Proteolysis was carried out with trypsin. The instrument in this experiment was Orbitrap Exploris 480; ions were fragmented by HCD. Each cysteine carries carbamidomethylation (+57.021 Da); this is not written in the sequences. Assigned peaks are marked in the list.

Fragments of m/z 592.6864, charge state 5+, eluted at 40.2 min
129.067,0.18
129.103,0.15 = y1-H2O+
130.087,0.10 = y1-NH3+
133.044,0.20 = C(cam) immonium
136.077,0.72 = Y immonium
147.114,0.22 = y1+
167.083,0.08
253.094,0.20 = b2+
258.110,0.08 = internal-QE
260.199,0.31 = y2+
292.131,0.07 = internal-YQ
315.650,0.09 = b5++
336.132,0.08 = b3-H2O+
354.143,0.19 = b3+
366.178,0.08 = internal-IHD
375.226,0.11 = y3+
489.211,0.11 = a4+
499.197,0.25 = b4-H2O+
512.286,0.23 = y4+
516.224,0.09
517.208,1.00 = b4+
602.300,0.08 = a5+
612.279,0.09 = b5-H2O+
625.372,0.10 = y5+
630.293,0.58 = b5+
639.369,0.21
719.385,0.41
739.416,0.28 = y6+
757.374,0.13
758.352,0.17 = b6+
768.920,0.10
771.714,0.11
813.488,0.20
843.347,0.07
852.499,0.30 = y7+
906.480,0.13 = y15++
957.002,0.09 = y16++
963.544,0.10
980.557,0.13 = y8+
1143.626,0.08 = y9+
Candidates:
1) HN[Deamidated]TYLQECTGQREPTYQLNIHDIK	98%
PTMs: deamidation on N2
Chemical formula: C127H195N37O43S
Calculated monoisotopic mass: 2958.3930 Da
Precursor error: +0.9 ppm
Explained intensity: 79%
Observed mass: 2958.396 Da